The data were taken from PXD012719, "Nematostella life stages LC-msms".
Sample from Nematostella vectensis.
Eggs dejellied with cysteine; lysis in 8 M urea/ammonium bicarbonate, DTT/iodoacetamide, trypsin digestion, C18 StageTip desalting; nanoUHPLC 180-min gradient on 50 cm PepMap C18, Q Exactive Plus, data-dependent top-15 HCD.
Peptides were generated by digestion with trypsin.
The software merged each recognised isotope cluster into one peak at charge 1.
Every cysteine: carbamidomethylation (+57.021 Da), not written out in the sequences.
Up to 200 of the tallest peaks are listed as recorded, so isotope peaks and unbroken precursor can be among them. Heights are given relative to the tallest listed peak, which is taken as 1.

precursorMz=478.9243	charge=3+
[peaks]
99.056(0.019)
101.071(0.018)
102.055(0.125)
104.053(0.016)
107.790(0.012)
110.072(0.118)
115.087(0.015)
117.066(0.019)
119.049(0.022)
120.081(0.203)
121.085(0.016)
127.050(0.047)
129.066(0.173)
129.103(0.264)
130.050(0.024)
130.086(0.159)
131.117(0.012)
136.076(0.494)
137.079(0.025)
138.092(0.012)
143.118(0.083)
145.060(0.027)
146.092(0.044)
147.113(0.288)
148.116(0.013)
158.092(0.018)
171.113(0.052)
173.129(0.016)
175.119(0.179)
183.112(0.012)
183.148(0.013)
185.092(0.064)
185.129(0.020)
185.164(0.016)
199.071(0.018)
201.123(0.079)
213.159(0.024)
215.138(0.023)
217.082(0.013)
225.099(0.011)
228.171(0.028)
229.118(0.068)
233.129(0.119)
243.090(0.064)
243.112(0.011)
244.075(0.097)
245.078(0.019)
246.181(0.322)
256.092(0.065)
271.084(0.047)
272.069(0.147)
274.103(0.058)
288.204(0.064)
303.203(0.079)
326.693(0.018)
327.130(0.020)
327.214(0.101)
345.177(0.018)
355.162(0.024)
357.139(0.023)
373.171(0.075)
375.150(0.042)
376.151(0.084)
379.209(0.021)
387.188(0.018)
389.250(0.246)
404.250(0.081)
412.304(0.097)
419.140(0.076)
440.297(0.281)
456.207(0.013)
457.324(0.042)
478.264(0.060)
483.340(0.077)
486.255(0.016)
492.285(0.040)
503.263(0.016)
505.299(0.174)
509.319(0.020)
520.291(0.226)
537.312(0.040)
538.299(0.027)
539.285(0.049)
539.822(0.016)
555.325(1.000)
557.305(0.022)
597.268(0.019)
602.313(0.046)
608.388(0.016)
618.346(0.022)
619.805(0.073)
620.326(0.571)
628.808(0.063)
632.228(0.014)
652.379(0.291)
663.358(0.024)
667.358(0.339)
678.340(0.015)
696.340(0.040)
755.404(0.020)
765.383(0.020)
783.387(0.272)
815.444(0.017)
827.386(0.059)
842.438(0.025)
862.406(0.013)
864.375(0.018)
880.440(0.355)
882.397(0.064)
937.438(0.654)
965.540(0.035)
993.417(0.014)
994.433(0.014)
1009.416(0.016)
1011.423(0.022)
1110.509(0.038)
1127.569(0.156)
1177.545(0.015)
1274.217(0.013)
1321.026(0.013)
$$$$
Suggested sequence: RLGLDPYDTTGVK [99%]
Modifications: none
Monoisotopic mass: 1433.7514 Da
Precursor mass error: -0.3 ppm
Share of listed intensity explained: 53%
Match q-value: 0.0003
Protein match: Uncharacterized protein (NEMVEDRAFT_v1g208016, A7S7J3)
Taxon: Nematostella vectensis
Precursor neutral mass: 1433.751 Da
Order not shown by the fragments: R1-G3
Ions assigned: 147.113 -> y1, 246.181 -> y2, 303.203 -> y3, 404.250 -> y4, 505.299 -> y5, 620.326 -> y6, 783.387 -> y7, 880.440 -> y8, 327.214 -> b3, 440.297 -> b4, 555.325 -> b5, 652.379 -> b6, 326.693 -> b6^2, 815.444 -> b7, 129.103 -> y1-H2O, 130.086 -> y1-NH3, 228.171 -> y2-H2O, 602.313 -> y6-H2O, 765.383 -> y7-H2O, 537.312 -> b5-H2O, 538.299 -> b5-NH3, 412.304 -> a4, 143.118 -> LG-CO internal, 171.113 -> LG internal, 199.071 -> DT-H2O internal, 201.123 -> LD-CO internal, 217.082 -> DT internal, 229.118 -> LD internal, 375.150 -> DTTG internal, 376.151 -> DPY internal, 136.076 -> imm(Y), 137.079 -> imm(Y) iso1, 148.116 -> y1 iso1